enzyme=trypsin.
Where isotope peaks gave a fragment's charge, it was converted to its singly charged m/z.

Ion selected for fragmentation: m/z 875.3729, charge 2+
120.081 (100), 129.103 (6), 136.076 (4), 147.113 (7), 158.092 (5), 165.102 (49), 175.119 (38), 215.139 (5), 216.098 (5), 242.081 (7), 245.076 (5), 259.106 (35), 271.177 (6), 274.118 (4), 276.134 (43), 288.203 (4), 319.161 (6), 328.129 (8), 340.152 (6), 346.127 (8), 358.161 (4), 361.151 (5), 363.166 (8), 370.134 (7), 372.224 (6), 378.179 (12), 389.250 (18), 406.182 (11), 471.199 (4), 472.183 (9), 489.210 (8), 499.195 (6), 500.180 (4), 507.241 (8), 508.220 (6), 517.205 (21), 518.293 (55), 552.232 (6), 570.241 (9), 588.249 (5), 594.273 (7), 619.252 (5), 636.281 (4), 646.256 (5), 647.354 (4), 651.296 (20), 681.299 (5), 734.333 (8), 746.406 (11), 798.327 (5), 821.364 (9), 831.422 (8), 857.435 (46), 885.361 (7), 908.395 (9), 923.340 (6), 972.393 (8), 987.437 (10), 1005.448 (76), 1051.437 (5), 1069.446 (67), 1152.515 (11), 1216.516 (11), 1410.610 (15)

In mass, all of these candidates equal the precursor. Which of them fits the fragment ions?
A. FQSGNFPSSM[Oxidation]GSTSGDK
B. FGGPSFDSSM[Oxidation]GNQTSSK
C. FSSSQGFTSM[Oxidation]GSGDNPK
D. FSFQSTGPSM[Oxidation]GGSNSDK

FQSGNFPSSM[Oxidation]GSTSGDK, choice A. Number of matched b and y ions: 13 for A, 1 for B, 2 for C and 1 for D.

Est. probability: 99%
Fragment assignments: 147.113 (y1 +K), 319.161 (y3 +GD), 507.241 (y5 +TS), 594.273 (y6 +S), 651.296 (y7 +G), 798.327 (y8 +M[Oxidation]), 885.361 (y9 +S), 972.393 (y10 +S), 1069.446 (y11 +P), 1216.516 (y12 +F), 276.134 (b2 +FQ), 363.166 (b3 +S), 681.299 (b6 +GNF), 129.103 (y1-H2O), 734.333 (y8-CH4SO), 821.364 (y9-CH4SO), 908.395 (y10-CH4SO), 1005.448 (y11-CH4SO), 1051.437 (y11-H2O), 1152.515 (y12-CH4SO), 1410.610 (y15-CH4SO), 259.106 (b2-NH3), 517.205 (b5-NH3), 120.081 (immonium F)